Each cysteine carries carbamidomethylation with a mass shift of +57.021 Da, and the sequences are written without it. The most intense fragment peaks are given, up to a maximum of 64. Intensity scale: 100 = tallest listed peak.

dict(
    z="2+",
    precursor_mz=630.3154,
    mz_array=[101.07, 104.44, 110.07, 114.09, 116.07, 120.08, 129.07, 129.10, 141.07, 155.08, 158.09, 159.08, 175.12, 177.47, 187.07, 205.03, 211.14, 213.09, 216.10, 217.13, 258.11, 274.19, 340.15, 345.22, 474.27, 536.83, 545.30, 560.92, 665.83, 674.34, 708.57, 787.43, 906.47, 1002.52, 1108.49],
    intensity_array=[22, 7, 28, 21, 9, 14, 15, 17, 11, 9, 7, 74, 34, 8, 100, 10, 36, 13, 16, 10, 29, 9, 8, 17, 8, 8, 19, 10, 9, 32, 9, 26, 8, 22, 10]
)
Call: DAASQLEAEGIR (0.99)
Precursor error: +0.7 ppm | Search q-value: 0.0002 | Protein: Glucose 1-dehydrogenase (H16_B1140, Q0K243) | Location: 48-59 | Protein's organism: Cupriavidus necator | Observed mass: 1258.616 Da | Stretches of unproven order: D1-A2, S4-Q5, G10-I11
Fragment assignments:
187.07  b2
159.08  a2
175.12  y1
674.34  y6
258.11  b3
787.43  y7
101.07  Imm-Q
1002.52  y9
545.30  y5
345.22  y3
216.10  SQ internal
474.27  y4
158.09  y1-NH3

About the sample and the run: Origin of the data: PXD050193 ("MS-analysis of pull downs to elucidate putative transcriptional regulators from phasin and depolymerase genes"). The sample was prepared from Cupriavidus necator H16. Protease for the digest: trypsin. The experiment used Q Exactive HF as its mass spectrometer. Fragment m/z values are singly charged equivalents where a charge could be assigned, and as recorded otherwise.